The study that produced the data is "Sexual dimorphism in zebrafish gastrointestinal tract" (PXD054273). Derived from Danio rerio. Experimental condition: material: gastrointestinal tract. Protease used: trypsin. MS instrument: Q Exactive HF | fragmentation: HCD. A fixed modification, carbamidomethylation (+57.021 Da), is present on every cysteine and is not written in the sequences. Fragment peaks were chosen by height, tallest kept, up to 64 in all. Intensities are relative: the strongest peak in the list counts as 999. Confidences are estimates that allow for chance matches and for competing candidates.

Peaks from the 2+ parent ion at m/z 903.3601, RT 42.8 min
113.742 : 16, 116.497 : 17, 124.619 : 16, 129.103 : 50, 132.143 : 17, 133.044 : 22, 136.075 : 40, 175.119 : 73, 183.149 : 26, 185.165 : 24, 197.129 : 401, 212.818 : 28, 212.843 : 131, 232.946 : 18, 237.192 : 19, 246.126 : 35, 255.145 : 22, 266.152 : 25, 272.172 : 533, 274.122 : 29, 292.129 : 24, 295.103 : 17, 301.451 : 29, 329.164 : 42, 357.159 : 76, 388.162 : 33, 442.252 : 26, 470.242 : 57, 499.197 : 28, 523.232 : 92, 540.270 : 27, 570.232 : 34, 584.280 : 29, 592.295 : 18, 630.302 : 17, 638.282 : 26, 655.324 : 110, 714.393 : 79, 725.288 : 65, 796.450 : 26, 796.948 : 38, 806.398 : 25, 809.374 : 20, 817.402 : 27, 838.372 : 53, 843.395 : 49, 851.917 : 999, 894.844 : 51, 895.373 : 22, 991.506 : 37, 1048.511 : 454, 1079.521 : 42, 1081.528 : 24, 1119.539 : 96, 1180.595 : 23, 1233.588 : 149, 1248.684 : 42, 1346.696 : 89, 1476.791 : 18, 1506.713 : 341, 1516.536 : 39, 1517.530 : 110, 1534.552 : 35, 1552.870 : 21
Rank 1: QCNECEAFHWGDPR
Conf.: 60%
Close rivals: -
Fragment matches:
272.172  y2
1517.530  b12-NH3
175.119  y1
894.844  p-NH3 2+
1516.536  b12-H2O
1534.552  b12
255.145  y2-NH3
133.044  imm(C(cam))
630.302  y5